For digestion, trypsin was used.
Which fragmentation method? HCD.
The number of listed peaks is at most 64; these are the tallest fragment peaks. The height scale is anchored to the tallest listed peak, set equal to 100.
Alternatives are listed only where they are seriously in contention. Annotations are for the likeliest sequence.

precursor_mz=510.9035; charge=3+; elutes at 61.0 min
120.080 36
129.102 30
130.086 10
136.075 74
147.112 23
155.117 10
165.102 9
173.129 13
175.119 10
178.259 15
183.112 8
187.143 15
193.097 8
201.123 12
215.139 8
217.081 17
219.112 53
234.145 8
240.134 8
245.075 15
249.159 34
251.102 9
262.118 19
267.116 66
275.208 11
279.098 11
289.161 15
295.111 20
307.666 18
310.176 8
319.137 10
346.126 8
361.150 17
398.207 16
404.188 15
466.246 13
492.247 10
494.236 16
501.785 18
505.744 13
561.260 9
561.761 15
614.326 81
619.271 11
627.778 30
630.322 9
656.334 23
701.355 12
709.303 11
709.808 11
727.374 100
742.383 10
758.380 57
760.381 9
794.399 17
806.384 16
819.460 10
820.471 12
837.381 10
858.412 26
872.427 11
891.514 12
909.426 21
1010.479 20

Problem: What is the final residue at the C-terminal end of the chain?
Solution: K, that is, lysine.

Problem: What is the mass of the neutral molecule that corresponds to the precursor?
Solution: Using (m/z − 1.00728) × 3, the mass is 1529.689 Da.

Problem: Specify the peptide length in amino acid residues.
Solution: 12 residues long.

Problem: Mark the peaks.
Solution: immonium F = 120.08 | y1-H2O = 129.10 | y1-NH3 = 130.09 | immonium Y = 136.08 | y1 = 147.11 | a2 = 249.16 | y2 = 275.21 | DET internal = 346.13 | y8^2 = 505.74 | y9-H2O^2 = 561.26 | y10-NH3^2 = 619.27 | y10^2 = 627.78 | y11^2 = 709.30 | y11^2 isotope = 709.81 | y6 = 794.40 | y7 = 909.43 | y8 = 1010.48

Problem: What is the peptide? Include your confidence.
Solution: LYDETDEDFQKK - 99%

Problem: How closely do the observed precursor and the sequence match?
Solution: By calculation the m/z is 510.9035, which means an error of +0.1 ppm.

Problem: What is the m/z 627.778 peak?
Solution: m/z 627.778, ion y10^2, the last 10 residues (DETDEDFQKK), charge 2+.

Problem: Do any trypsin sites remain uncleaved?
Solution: n = 1; after K11.

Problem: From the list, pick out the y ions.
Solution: y1, y2, y6, y7, y8, y10 and y11.